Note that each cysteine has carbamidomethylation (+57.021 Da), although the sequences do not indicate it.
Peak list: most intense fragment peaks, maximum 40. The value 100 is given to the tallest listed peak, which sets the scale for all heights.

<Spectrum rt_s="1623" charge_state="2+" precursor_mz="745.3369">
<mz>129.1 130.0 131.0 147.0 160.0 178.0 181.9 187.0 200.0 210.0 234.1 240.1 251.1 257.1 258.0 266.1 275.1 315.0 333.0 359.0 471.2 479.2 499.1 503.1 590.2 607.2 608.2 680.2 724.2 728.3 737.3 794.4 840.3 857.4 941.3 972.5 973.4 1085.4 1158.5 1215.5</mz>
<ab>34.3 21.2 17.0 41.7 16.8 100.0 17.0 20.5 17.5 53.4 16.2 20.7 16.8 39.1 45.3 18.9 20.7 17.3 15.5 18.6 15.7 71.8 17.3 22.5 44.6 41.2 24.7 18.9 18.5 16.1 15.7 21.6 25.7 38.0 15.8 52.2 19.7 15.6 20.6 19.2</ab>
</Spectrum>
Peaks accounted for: y1-18 129.1; b1 131.0; y1 147.0; b2-18 200.0; y2-18 or b3-18 257.1; y2 or b3 275.1; b4-17 315.0; y4 479.2; y5-17 590.2; y5 607.2; y13^2 680.2; parent-17^2 737.3; y7-17 840.3; y7 857.4; y8 972.5; y8 13C 973.4; y10 1158.5; y11 1215.5
Ranked matches:
#1 [+43.0058]-SSGGGEDIHQGFQK: 0.85
PTMs: carbamylation on the N-terminus; Chemical formula: C61H92N20O24; Calculated monoisotopic mass: 1488.6593 Da; Intensity explained: 50%; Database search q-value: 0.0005

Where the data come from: Peptides were generated by digestion with trypsin. The method of fragmentation was HCD. Low-resolution MS/MS; allow 0.5 m/z on fragment masses.